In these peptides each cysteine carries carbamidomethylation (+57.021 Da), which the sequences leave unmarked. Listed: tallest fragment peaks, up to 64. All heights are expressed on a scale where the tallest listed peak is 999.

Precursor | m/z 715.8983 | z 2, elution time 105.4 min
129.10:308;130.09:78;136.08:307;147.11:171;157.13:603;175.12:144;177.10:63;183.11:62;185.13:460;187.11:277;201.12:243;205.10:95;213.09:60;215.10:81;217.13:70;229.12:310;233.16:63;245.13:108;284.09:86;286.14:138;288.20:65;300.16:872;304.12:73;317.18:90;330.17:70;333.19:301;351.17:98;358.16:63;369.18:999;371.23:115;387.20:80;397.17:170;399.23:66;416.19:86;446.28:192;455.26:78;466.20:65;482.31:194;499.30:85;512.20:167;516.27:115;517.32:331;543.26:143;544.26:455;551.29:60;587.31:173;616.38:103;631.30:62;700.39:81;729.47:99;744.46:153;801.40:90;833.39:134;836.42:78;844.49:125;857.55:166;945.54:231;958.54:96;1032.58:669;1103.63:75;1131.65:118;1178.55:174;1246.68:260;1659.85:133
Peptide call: ALDVSTDLVALWK (99%)
Elemental formula: C66H107N15O20
Monoisotopic mass: 1429.7817 Da
Intensity explained: 54%
Cleavages seen: 11 of 12
Neutral mass: 1429.782 Da
Peaks accounted for: 129.10 y1-H2O, 130.09 y1-NH3, 147.11 y1, 157.13 a2, 185.13 b2, 187.11 int(VS), 201.12 int(LD-CO), 215.10 int(DV), 229.12 int(LD), 300.16 b3, 304.12 int(STD), 330.17 int(TDL), 333.19 y2, 371.23 a4, 399.23 b4, 446.28 y3, 499.30 y4-H2O, 517.32 y4, 587.31 b6, 616.38 y5, 729.47 y6, 844.49 y7, 945.54 y8, 1032.58 y9, 1131.65 y10, 1246.68 y11

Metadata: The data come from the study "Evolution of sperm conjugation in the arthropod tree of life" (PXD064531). Conditions of this sample: organism: Cuerna striata; material: spermatostyles (pooled from several males); extract: SDS-PAGE gel slice, in-gel tryptic digest; fraction: gel slice 4. Proteins were cut into peptides with trypsin. MS instrument: Orbitrap Fusion Lumos.